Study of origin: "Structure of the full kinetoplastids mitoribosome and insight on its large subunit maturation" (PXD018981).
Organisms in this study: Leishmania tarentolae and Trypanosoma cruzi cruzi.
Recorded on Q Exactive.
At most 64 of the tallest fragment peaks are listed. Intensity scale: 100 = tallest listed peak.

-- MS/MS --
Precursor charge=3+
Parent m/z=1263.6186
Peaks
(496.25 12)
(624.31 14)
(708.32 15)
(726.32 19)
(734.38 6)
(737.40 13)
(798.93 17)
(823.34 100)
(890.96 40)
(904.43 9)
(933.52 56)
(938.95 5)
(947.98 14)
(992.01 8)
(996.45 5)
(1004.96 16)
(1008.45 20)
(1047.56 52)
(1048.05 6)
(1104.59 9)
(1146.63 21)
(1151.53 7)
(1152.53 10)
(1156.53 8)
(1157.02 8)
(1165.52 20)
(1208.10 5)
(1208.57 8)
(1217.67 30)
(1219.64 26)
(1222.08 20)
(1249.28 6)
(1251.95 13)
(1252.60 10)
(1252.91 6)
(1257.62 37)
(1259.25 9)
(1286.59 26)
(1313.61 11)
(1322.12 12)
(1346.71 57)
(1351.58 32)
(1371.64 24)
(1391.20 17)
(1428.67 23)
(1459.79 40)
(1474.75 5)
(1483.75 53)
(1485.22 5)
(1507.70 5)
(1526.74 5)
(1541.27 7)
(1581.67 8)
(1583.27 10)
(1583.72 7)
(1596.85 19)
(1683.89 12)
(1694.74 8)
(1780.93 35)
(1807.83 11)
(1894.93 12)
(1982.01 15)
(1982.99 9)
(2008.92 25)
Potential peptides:
#1 TM(ox)TM(ox)RNGK(ac)PMETELLSNPSHLEAVNPVLQGYTR | 98%
Calculated mass: 3787.8332 Da
Intensity explained: 71%
Backbone bonds with an ion: 17 of 32
Precursor neutral mass: 3787.834 Da
Order not shown by the fragments: T1-E11, T12-E13, P26-V27, G30-R33
Annotated peaks: 496.25 -> y4, 624.31 -> y5, 737.40 -> y6, 798.93 -> y14 2+, 890.96 -> y16 2+, 904.43 -> b15 2+, 933.52 -> y8, 947.98 -> y17 2+, 996.45 -> b17-NH3 2+, 1004.96 -> b17 2+, 1047.56 -> y9, 1048.05 -> y19 2+, 1104.59 -> y20 2+, 1146.63 -> y10, 1156.53 -> b20-H2O 2+, 1157.02 -> b20-NH3 2+, 1165.52 -> b20 2+, 1217.67 -> y11, 1219.64 -> y22 2+, 1222.08 -> b21 2+, 1257.62 -> precursor-H2O 3+, 1286.59 -> b22 2+, 1313.61 -> b23-NH3 2+, 1322.12 -> b23 2+, 1346.71 -> y12, 1351.58 -> b11, 1371.64 -> b24 2+, 1428.67 -> b25 2+, 1459.79 -> y13, 1474.75 -> y26-NH3 2+, 1526.74 -> b27 2+, 1581.67 -> b13, 1583.27 -> b28 2+, 1596.85 -> y14, 1683.89 -> y15, 1694.74 -> b14, 1780.93 -> y16, 1807.83 -> b15, 1894.93 -> precursor 2+, 1982.01 -> y18, 1982.99 -> y18 isotope, 2008.92 -> b17